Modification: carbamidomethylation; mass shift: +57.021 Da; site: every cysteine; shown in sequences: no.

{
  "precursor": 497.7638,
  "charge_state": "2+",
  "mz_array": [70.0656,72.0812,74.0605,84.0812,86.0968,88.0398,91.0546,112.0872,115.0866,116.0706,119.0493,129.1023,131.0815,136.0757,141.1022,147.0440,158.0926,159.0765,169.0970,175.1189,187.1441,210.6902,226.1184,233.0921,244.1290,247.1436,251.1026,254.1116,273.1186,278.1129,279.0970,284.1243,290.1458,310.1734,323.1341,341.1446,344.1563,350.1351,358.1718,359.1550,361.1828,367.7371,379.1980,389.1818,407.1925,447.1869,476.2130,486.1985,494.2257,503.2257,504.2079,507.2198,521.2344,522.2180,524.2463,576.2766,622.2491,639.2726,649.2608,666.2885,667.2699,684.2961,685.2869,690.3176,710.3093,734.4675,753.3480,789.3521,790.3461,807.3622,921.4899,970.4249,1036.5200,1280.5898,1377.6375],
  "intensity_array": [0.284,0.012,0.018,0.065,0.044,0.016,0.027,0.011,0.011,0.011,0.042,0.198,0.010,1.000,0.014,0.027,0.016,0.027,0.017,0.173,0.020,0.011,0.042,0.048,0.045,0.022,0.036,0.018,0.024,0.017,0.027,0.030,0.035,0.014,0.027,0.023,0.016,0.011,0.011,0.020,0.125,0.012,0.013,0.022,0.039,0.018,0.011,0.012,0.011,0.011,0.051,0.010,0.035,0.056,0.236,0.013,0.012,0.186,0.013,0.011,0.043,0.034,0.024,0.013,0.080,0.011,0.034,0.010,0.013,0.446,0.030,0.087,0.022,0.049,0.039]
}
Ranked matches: no reliable match
Observed mass: 993.513 Da

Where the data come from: The sample under study is from Nitrososphaera viennensis EN76. Experimental condition: strain: EN76; material: membrane fraction; medium: freshwater medium with ammonium chloride and pyruvate; setting: continuous bioreactor culture; extract: n-dodecyl-beta-D-maltoside solubilised membrane proteins, gel bands. The protease used was trypsin. The experiment used Q Exactive HF as its mass spectrometer. Fragment peaks have been charge-reduced to 1+ wherever their charge could be determined.